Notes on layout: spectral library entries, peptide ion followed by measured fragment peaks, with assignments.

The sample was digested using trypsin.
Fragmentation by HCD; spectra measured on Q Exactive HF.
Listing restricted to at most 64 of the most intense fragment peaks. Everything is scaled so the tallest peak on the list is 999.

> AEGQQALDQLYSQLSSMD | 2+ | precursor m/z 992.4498
101.07 (501) "Imm-Q"
104.05 (996) "Imm-M"
110.07 (129)
120.08 (281)
129.07 (143)
129.10 (209)
136.08 (999) "Imm-Y"
143.08 (384)
143.12 (110)
159.09 (213)
173.09 (155) "a2"
175.12 (263)
183.11 (134) "LS-H2O internal"
185.13 (168) "AL internal"
185.16 (141)
186.09 (215) "GQ internal"
191.08 (566) "SM-CO internal"
197.13 (107)
200.10 (120) "QA internal"
201.09 (360) "b2"
201.12 (139) "LS internal"
213.16 (185)
216.10 (699) "SQ internal"
219.08 (444) "SM internal"
240.10 (117) "b3-H2O"
242.15 (182) "QL internal"
244.09 (188) "DQ internal"
257.12 (131) "QQ internal"
258.11 (108) "b3"
265.08 (793) "y2"
270.14 (136)
270.18 (199)
275.13 (110)
288.10 (229)
297.12 (134)
311.17 (132) "SQL-H2O internal"
314.14 (131) "GQQ internal"
329.18 (291) "SQL internal"
352.12 (188) "y3"
357.18 (233) "LDQ internal"
379.16 (154) "YSQ internal"
386.17 (186) "b4"
398.20 (116)
428.21 (142) "QALD internal"
439.15 (156) "y4"
479.19 (110)
490.26 (112)
492.25 (170) "QLYS internal"
496.21 (157) "b5-H2O"
514.22 (219) "b5"
585.26 (195) "b6"
609.29 (130)
653.32 (121)
698.34 (255) "b7"
813.37 (149) "b8"
830.39 (112)
870.51 (193)
941.43 (276) "b9"
1028.59 (124)
1037.49 (148) "b10-NH3"
1054.51 (502) "b10"
1115.60 (225)
1217.57 (120) "b11"
1429.75 (139)
Conf.: 0.99

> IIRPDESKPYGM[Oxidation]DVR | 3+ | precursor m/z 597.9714
101.07 (42)
102.05 (33) "Imm-E"
110.07 (59)
112.09 (53) "Imm-R-NH3"
115.09 (37)
116.07 (26)
120.08 (41)
129.10 (954)
130.09 (45)
136.08 (117) "Imm-Y"
141.10 (32)
143.12 (110)
147.11 (70)
155.08 (26)
157.11 (25) "y1-H2O"
158.09 (75) "y1-NH3"
167.09 (47)
175.12 (221) "y1"
185.16 (68)
198.12 (37) "SK-H2O internal"
199.18 (110) "a2"
213.09 (33) "PD internal"
216.13 (86) "SK internal"
227.17 (44) "b2"
233.13 (239) "PY-CO internal"
246.13 (49)
253.16 (33)
257.16 (52) "y2-NH3"
261.12 (73) "PY internal"
274.19 (999) "y2"
318.14 (30) "PYG internal"
342.13 (36) "PDE internal"
362.71 (82)
383.27 (140) "b3"
394.67 (26)
395.20 (89) "y7-CH4SO^2+"
427.20 (174) "y7^2+"
429.16 (30) "PDES internal"
509.79 (47) "b9-H2O^2+"
516.21 (70)
518.79 (50) "b9^2+"
529.27 (166) "y5-CH4SO"
557.25 (37) "PDESK internal"
576.64 (27) "precursor-CH4SO^3+"
576.98 (43) "precursor-CH4SO^3+ 13C"
580.20 (59)
593.27 (137) "y5"
595.35 (272) "b5"
692.33 (187) "y6-CH4SO"
696.42 (49)
713.35 (62)
724.40 (190) "b6"
727.87 (61)
756.33 (114) "y6"
759.86 (41) "b13^2+"
783.44 (115) "a7"
789.39 (455) "y7-CH4SO"
793.42 (61) "b7-H2O"
811.43 (172) "b7"
826.44 (57)
828.46 (144)
838.39 (24)
853.38 (196) "y7"
939.52 (323) "b8"
Conf.: 0.99

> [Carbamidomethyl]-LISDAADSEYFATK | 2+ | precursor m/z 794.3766
101.07 (87)
102.05 (34) "Imm-E"
110.07 (112)
120.08 (99) "Imm-F"
127.09 (58)
129.10 (242) "y1-H2O"
130.09 (86) "y1-NH3"
136.08 (170) "Imm-Y"
141.10 (64)
143.12 (999) "a1"
147.11 (135) "y1"
155.08 (36)
158.09 (35)
159.08 (37) "DA-CO internal"
159.09 (98)
167.09 (47)
169.10 (66)
171.11 (32) "b1"
175.12 (110)
181.10 (32)
183.11 (40) "IS-H2O internal"
185.16 (257)
186.12 (108)
187.07 (47) "DA internal"
187.11 (30)
197.13 (28)
200.10 (37)
200.14 (61)
201.12 (48) "IS internal"
204.13 (33)
211.18 (106)
212.10 (28)
213.16 (104)
214.12 (51)
228.13 (56)
242.15 (29)
248.16 (45) "y2"
256.20 (665) "a2"
267.11 (42)
283.14 (51)
284.20 (83) "b2"
286.14 (58)
300.16 (33)
317.22 (29)
318.18 (58)
319.20 (42) "y3"
328.19 (53)
333.19 (57)
363.19 (52)
371.23 (40) "b3"
466.26 (75) "y4"
548.26 (31)
615.32 (47)
629.33 (60) "y5"
661.34 (32)
845.40 (46) "y7"
846.39 (44)
923.50 (41)
960.44 (31) "y8"
1031.46 (35) "y9"
1060.49 (31)
1102.50 (35) "y10"
1217.54 (37) "y11"
1304.56 (177) "y12"
Conf.: 0.90